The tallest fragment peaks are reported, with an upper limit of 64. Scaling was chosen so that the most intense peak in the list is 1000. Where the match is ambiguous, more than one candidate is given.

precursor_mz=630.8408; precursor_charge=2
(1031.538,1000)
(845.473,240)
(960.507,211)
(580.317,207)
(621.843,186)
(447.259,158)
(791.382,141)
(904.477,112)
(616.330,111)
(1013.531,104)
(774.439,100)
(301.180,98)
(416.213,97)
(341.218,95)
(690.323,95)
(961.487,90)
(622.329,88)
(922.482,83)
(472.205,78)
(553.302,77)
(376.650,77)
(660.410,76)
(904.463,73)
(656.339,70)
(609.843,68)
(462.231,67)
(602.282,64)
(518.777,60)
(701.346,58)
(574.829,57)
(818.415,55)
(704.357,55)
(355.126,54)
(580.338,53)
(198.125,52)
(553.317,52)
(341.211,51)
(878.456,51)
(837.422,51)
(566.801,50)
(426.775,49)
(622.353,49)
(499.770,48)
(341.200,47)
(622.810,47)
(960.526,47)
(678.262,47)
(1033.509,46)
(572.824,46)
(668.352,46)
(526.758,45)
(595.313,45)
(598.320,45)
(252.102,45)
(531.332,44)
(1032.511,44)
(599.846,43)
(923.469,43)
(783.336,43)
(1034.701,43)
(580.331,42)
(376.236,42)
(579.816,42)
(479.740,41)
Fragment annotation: 416.213 (b(4)), 447.259 (y(5)), 580.317 (y(12)²⁺), 602.282 (b(6)), 621.843 (precursor-H2O²⁺), 622.329 (precursor-NH3²⁺), 701.346 (b(7)), 774.439 (y(8)), 845.473 (y(9)), 960.507 (y(10)), 1013.531 (b(11)), 1031.538 (y(11))
Possible peptides:
1. TKADADVIAAGTK [99%]
Chemical formula: C53H93N15O20
Mass error: -4.0 ppm
Matched intensity: 45%
Cleavages seen: 9 of 12
Protein match: Glyoxylate reductase (NEF87_002044, A0ABY6HQJ2)
Position in protein: 56-68
Organism: Candidatus Lokiarchaeum
Termini: one end was not made by the enzyme
Residues whose order the peaks leave open: A9-G11, T12-K13

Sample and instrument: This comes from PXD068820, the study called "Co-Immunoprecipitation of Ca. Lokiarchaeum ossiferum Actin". The analysed material came from Candidatus Lokiarchaeum ossiferum. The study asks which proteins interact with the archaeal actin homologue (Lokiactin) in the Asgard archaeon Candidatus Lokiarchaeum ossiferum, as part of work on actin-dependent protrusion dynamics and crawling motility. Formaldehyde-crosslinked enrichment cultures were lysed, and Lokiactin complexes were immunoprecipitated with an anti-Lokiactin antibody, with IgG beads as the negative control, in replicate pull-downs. Conditions of this sample: material: formaldehyde-crosslinked cell lysate; treatment: anti-Lokiactin antibody pull-down; extract: immunoprecipitation, on-bead digest. Proteins were proteolysed with trypsin. Data were collected on timsTOF HT.